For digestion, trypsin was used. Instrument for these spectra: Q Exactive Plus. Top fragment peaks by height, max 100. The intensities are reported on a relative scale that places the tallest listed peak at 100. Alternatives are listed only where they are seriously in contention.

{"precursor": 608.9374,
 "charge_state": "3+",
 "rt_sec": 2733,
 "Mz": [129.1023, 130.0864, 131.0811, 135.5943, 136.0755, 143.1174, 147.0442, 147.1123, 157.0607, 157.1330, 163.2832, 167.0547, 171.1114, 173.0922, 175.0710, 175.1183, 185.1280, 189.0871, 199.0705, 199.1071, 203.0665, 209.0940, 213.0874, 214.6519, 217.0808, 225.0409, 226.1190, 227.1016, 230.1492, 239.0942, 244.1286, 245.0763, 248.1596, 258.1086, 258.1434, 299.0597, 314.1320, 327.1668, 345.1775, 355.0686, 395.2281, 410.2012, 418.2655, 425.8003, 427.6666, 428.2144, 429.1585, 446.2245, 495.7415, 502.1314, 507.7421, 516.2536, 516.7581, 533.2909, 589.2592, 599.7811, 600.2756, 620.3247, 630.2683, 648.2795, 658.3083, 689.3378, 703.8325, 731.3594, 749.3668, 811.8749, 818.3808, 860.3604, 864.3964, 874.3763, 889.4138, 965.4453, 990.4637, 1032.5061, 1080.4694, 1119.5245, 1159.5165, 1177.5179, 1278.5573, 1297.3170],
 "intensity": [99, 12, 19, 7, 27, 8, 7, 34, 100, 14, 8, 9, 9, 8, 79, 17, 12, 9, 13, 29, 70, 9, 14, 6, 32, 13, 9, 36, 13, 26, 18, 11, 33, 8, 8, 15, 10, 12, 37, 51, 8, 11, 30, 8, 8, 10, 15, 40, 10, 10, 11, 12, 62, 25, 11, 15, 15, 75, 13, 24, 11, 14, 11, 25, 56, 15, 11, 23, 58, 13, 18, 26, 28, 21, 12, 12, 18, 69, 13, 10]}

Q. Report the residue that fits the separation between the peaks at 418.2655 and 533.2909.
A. The difference is 115.0254, which corresponds to aspartate (D), residue mass 115.0269.

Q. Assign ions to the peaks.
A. 147.1123 [y1], 248.1596 [y2], 418.2655 [y4], 533.2909 [y5], 620.3247 [y6], 749.3668 [y7], 864.3964 [y8], 965.4453 [y9], 1080.4694 [y10], 1177.5179 [y11], 589.2592 [y11 2+], 1278.5573 [y12], 703.8325 [y13 2+], 811.8749 [y15 2+], 203.0665 [b2], 648.2795 [b6], 860.3604 [b8], 129.1023 [y1-H2O], 130.0864 [y1-NH3], 230.1492 [y2-H2O], 258.1434 [y5-H2O 2+], 731.3594 [y7-H2O], 1159.5165 [y11-H2O], 630.2683 [b6-H2O], 175.0710 [a2], 143.1174 [int. GL-CO], 171.1114 [int. GL], 189.0871 [int. DT-CO], 199.0705 [int. DT-H2O], 199.1071 [int. TP], 213.0874 [int. PD], 217.0808 [int. DT], 244.1286 [int. DK], 245.0763 [int. DE], 314.1320 [int. TPD], 327.1668 [int. TDK-H2O], 345.1775 [int. TDK], 429.1585 [int. PDTD], 446.2245 [int. TDKT]

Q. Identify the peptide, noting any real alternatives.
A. SDTDKTPDTDESDGLTK
Confidence: 0.99